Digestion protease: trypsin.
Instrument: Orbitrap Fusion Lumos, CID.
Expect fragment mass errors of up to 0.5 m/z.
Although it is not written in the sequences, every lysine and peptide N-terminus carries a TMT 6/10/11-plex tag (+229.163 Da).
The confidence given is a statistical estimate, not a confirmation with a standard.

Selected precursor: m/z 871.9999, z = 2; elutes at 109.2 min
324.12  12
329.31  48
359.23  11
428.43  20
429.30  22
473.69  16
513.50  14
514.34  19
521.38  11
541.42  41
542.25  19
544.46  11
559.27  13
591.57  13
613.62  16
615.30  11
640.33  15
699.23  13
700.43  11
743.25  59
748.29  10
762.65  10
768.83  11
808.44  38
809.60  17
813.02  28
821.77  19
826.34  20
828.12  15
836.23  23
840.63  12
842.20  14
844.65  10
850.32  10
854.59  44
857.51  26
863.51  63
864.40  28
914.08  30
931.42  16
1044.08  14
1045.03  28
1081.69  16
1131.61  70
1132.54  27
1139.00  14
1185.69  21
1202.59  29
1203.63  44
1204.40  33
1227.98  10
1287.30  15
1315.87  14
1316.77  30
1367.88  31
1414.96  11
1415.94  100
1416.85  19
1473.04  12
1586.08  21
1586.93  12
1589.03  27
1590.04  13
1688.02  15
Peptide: VVLASNGSQVTVSPR
Estimated confidence: 0.99
Mods: only the fixed ones; Molecular formula: C72[13C]4H132N21[15N]O24; Monoisotopic mass: 1741.9889 Da; Mass error: -2.1 ppm; Bonds covered: 6 of 14; Stretches of unproven order: S5-V10, T11-V12, S13-R15
Assignments:
y3 359.23
y5 559.27
y11 1131.61
y12 1202.59
y13 1315.87
y14 1414.96
b1 329.31
b2 428.43
b3 541.42
y6-18 640.33
y12-17 1185.69
b12-17 1367.88
a3 513.50
b3 isotope 542.25
y11 isotope 1132.54